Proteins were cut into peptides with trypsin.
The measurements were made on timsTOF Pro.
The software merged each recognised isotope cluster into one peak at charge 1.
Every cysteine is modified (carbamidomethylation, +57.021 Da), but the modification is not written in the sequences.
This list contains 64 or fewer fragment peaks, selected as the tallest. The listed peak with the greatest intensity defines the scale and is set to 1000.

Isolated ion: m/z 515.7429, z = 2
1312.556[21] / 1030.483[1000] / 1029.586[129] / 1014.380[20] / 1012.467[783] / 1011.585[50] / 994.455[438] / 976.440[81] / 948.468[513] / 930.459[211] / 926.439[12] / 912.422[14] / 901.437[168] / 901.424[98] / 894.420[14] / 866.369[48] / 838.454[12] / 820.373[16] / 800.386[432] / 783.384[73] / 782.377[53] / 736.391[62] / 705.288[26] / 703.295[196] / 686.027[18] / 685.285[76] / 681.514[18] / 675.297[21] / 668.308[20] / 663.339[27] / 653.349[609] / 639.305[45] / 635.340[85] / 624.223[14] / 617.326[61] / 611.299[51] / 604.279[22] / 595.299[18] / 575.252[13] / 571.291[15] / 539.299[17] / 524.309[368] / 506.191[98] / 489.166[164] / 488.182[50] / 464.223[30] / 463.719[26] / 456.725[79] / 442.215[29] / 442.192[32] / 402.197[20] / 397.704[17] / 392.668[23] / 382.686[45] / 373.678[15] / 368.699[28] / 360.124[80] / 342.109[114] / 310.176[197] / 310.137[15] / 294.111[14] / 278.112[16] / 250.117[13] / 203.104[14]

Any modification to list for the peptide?
Yes. Present: oxidation on M3 and hydroxyisobutyrylation on K5.

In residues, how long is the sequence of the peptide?
The peptide has 7 residues.

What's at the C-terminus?
K = lysine.

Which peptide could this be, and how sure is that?
ETM[Oxidation]EK[hydroxyisobutyryl]YK
Match probability: 0.90
Could also be: none in contention

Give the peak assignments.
{"a2+": 203.104, "y2+": 310.176, "b3-H2O+": 360.124, "y6-H2O++": 442.215, "b4-H2O+": 489.166, "y3+": 524.309, "y4-H2O+": 635.340, "y4+": 653.349, "b5-H2O+": 703.295, "y5-CH4SO+": 736.391, "y5-H2O+": 782.377, "y5+": 800.386, "b6-CH4SO+": 820.373, "b6-H2O+": 866.369, "y6+": 901.437, "parent+": 1030.483}